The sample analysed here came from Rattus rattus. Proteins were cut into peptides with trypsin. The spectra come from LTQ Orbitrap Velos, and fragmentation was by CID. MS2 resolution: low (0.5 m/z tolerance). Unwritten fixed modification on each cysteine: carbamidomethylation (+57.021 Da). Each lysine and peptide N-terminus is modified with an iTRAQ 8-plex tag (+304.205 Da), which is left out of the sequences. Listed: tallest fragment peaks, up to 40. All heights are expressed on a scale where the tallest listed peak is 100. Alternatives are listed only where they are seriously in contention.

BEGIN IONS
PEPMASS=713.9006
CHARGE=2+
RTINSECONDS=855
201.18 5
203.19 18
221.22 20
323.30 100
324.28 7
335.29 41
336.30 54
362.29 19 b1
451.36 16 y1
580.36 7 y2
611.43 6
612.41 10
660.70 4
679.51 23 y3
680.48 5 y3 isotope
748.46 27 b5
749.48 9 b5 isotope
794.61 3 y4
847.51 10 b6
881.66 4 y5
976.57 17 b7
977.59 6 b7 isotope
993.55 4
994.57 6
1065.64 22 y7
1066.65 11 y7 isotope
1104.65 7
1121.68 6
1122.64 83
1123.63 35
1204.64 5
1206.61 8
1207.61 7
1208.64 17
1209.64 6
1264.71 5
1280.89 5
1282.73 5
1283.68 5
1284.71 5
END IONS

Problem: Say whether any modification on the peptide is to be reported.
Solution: No, none to report.

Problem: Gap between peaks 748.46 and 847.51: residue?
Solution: The spacing comes out at 99.05. That corresponds to valine (V), residue mass 99.07.

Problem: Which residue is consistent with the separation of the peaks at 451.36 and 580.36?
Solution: Measured gap 129.00 versus residue mass 129.04: a match to glutamate (E).

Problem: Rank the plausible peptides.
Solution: GPSSDVEK
Match probability: 99%
Other possibilities: none close

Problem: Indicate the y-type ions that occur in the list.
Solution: y1, y2, y3, y4, y5 and y7.